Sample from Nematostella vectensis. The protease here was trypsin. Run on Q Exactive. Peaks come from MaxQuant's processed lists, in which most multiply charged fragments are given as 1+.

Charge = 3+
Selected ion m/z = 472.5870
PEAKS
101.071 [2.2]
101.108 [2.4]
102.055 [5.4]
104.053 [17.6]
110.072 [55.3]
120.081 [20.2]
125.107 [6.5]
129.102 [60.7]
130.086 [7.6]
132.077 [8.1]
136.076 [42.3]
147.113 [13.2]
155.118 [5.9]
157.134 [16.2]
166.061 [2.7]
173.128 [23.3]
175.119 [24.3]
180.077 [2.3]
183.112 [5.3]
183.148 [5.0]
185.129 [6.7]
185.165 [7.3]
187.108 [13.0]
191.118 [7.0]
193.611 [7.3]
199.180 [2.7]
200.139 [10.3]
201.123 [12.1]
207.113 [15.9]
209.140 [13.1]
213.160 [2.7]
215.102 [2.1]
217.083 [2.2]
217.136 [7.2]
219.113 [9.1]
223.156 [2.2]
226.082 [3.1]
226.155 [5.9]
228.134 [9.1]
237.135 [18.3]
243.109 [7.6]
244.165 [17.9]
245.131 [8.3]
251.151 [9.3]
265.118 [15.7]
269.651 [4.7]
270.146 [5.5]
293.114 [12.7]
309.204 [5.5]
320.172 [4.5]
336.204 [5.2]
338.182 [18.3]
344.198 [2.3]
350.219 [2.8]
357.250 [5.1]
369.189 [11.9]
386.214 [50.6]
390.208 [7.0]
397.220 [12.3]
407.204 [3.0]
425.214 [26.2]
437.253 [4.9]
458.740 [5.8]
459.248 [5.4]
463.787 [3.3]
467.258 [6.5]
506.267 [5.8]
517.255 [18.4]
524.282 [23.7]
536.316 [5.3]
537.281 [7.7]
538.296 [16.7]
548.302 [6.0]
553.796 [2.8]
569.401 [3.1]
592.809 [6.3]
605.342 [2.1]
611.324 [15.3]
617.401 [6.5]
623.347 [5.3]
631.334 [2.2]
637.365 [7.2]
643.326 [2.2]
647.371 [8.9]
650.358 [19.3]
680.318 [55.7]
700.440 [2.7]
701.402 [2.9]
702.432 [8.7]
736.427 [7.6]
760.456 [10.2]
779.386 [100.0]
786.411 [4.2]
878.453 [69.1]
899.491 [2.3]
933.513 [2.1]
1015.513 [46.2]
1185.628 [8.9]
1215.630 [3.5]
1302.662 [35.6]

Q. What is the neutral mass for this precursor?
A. Computed: 1414.739 Da. Method: (m/z − 1.00728) × 3.

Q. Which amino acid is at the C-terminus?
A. Arginine, symbol R.

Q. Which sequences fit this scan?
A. {"LSSLHVVYMPNR": "99%"}

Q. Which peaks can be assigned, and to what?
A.
104.053: imm(M)
110.072: imm(H)
136.076: imm(Y)
173.128: a2
175.119: y1
183.112: b2-H2O
193.611: y3++
201.123: b2
209.140: HV-CO internal
223.156: LH-CO internal
237.135: HV internal
251.151: LH internal
269.651: b5++
270.146: b3-H2O
320.172: SLH-H2O internal
336.204: HVV internal
338.182: SLH internal
350.219: LHV internal
369.189: y3-NH3
386.214: y3
425.214: SSLH internal
437.253: SLHV internal
517.255: y4
538.296: b5
637.365: b6
643.326: y11-NH3++
680.318: y5
779.386: y6
878.453: y7
899.491: b8
1015.513: y8
1215.630: y10
1302.662: y11

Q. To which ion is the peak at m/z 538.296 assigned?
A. mz=538.296; ion=b5; description=the first 5 residues (LSSLH), charge 1+

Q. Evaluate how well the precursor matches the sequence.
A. Computed m/z 472.5870, giving 0.0 ppm error.

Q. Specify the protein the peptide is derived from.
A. Vitellogenin (NEMVEDRAFT_v1g205229, A7S177), residues 1427 to 1438.

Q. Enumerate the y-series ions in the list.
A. y1, y3, y4, y5, y6, y7, y8, y10 and y11.